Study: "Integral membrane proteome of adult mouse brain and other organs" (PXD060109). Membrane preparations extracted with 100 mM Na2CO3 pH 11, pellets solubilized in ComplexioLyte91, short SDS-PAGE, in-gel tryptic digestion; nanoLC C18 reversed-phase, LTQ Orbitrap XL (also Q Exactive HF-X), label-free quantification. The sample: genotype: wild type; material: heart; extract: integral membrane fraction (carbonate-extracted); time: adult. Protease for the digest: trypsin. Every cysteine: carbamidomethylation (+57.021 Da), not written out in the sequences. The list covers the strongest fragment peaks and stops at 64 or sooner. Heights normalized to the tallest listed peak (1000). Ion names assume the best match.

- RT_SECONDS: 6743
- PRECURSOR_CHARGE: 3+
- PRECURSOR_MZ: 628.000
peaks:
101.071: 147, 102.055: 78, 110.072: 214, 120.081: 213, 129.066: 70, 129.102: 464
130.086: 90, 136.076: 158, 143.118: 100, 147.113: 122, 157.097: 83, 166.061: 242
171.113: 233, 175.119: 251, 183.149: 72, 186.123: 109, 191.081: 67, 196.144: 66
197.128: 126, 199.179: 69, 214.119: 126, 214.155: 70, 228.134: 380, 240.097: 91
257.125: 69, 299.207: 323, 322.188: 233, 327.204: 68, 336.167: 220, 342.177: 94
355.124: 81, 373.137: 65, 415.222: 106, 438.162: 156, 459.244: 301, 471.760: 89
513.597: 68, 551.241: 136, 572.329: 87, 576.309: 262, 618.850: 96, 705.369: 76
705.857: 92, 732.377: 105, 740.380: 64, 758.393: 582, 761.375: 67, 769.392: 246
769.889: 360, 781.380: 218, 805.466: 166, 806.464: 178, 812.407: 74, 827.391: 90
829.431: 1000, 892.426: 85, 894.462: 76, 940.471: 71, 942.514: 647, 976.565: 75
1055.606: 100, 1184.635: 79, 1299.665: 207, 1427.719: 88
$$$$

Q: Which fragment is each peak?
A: y1 +R at 175.12, y2 +F at 322.19, y3 +H at 459.24, y4 +L at 572.33, y6 +EG at 758.39, y7 +A at 829.43, y7++ at 415.22, y8 +L at 942.51, y8++ at 471.76, y9 +I at 1055.61, y10 +T(+27.99) at 1184.64, y11 +D at 1299.67, y12 +Q at 1427.72, b2 +IG at 171.11, b3 +G at 228.13, b4 +V at 327.20, b8 at 827.39, b9 +I at 940.47, y6-H2O at 740.38, y7-NH3 at 812.41, y12-H2O++ at 705.37, y12-NH3++ at 705.86, y13-H2O++ at 769.39, y13-NH3++ at 769.89, a2 at 143.12, a4 at 299.21, internal GV-CO at 129.10, internal GV at 157.10, internal GGV at 214.12, internal QQ at 257.13, internal GGVQ at 342.18, internal QDT(+27.99)-H2O at 355.12, internal QDT(+27.99) at 373.14, Imm-Q at 101.07, Imm-E at 102.06, Imm-H at 110.07, Imm-F at 120.08

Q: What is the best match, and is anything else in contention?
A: IGGVQQDT(+27.99)ILAEGLHFR, fairly confident, 90%

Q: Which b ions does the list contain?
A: b2, b3, b4, b8 and b9.

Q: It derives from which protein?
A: Prohibitin-2 (Phb2, O35129), residues 55 to 71.